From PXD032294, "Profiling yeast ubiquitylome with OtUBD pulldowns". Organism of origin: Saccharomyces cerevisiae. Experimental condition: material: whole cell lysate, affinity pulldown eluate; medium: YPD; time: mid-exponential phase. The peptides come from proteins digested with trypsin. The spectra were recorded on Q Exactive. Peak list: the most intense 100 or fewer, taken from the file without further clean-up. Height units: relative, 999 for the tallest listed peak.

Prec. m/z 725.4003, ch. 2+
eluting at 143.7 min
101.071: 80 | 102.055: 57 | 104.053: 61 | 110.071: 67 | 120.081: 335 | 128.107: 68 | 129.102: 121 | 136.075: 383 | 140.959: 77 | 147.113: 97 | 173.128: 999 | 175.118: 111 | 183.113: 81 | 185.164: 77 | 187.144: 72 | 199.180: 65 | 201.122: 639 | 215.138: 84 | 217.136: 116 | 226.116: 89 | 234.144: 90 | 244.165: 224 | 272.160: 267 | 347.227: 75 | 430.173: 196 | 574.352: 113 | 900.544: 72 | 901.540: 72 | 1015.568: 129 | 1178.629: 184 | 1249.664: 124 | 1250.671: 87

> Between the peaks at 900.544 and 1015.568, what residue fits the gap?
gap=115.024; residue=aspartate (D); residue mass=115.027

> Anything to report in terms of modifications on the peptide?
No modifications to list.

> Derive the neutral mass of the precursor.
Using (m/z − 1.00728) × 2, the mass is 1448.786 Da.

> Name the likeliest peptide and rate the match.
TVAYDNVINLLSK (0.99)

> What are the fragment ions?
129.10,y1-H2O
136.08,imm Y
147.11,y1
173.13,a2
183.11,b2-H2O
201.12,b2
234.14,y2
244.17,a3
272.16,b3
347.23,y3
574.35,y5
900.54,y8
901.54,y8 isotope
1015.57,y9
1178.63,y10
1249.66,y11
1250.67,y11 isotope